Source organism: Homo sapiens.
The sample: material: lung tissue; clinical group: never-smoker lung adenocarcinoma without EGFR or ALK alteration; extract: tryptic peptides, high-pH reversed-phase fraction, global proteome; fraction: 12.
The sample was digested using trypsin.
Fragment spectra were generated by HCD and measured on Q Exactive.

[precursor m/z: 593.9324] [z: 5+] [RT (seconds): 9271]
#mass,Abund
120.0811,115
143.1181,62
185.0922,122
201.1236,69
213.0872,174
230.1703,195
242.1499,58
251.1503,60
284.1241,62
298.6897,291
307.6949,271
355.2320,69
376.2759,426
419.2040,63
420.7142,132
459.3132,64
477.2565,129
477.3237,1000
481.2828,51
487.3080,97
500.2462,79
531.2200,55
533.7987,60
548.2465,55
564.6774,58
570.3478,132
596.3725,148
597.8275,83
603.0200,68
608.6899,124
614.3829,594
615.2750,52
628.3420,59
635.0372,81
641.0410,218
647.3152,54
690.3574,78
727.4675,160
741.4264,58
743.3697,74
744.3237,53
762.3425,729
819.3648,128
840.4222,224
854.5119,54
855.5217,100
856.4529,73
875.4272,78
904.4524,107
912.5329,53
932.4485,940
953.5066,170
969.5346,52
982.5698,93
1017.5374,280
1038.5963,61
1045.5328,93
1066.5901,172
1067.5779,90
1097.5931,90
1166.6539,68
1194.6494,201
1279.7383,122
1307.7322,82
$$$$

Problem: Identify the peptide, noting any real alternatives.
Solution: FDREVDIGIPDATGRLEILQIHTK(tmt), 99%

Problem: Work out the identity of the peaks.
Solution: y1 +K(tmt) at 376.2759, y2 +T at 477.3237, y3 +H at 614.3829, y3(2+) at 307.6949, y4 +I at 727.4675, y5 +Q at 855.5217, y13(3+) at 570.3478, y14(2+) +D at 912.5329, y14(3+) at 608.6899, y15(3+) +P at 641.0410, b3 +FDR at 419.2040, b4 +E at 548.2465, b5 +V at 647.3152, b6 +D at 762.3425, b7 +I at 875.4272, b8 +G at 932.4485, b9 +I at 1045.5328, y2-18 at 459.3132, y3-18 at 596.3725, y3-18(2+) at 298.6897, y4-18(2+) at 355.2320, b4-17 at 531.2200, a8 at 904.4524, a9 at 1017.5374, internal PD-28 at 185.0922, internal PD at 213.0872, internal LQ at 242.1499, internal IH at 251.1503, internal PDA at 284.1241, internal DREV at 500.2462, Imm-F at 120.0811, intact tag at 230.1703

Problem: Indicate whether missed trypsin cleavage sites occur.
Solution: Missed cleavage count: 2; located after R3 and R15.

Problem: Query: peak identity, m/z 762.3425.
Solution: The ion observed at m/z 762.3425 is b6. It represents the first 6 residues (FDREVD), charge 1+.

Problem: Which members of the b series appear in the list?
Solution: b3, b4, b5, b6, b7, b8 and b9.